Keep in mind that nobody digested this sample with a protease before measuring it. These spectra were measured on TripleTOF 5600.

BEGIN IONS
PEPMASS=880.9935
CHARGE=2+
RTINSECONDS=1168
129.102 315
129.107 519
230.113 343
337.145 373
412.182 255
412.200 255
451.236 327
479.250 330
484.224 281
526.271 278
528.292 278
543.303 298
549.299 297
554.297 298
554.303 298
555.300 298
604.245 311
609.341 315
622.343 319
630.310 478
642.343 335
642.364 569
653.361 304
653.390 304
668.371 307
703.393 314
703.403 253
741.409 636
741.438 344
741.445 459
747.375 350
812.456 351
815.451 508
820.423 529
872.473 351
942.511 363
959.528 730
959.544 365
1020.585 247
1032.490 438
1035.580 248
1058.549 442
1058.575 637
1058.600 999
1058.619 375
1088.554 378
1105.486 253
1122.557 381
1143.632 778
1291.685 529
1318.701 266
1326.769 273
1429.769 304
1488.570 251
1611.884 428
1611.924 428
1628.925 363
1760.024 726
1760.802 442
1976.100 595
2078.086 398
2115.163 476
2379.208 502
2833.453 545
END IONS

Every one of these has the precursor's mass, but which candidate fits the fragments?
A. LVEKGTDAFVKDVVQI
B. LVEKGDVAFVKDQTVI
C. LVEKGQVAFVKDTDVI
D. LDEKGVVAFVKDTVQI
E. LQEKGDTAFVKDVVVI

B.

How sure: very strong
Peak assignments:
* 642.343 = b6
* 642.364 = b12-H2O++
* 703.403 = y6
* 741.409 = b7
* 812.456 = b8
* 815.451 = b15++
* 872.473 = precursor-NH3++
* 942.511 = b9-NH3
* 959.528 = b9
* 1020.585 = y9
* 1058.600 = b10
* 1291.685 = y12
* 1429.769 = b13
* 1611.884 = b15-H2O